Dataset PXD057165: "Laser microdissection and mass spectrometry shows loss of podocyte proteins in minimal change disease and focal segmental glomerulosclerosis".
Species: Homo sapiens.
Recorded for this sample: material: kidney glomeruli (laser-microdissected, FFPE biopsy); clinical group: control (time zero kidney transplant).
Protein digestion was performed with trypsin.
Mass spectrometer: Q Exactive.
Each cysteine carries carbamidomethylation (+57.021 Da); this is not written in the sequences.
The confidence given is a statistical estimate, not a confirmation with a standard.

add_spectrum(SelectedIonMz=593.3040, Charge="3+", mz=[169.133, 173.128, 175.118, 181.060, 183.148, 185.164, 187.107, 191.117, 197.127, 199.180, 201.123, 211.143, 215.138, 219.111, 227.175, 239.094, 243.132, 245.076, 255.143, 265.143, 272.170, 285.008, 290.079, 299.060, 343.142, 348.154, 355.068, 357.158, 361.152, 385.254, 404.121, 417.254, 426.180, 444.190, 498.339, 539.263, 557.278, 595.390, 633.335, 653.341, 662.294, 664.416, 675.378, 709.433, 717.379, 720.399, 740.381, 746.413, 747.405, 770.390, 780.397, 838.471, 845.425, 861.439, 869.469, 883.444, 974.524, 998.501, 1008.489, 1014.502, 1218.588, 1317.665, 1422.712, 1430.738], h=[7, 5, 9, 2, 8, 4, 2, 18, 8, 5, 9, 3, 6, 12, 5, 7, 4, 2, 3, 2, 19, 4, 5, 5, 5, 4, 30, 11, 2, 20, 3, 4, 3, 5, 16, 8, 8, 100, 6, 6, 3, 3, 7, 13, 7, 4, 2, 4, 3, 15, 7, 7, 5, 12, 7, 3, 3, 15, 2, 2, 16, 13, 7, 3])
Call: FAELVDELDLTDKNR, 0.99
PTMs: none; Chemical formula: C77H124N20O28; Protein: Disheveled-associated activator of morphogenesis 2 (DAAM2, Q86T65); Residues: 52-66; Measured neutral mass: 1776.890 Da
Marked peaks: a2 = 191.117, y10 = 1218.588, y11 = 1317.665, y7 = 861.439, b2 = 219.111, y1 = 175.118, y13 2+ = 780.397, y5 = 633.335, y6 = 746.413, y3 = 417.254, b3 = 348.154, y8 = 974.524, y12 = 1430.738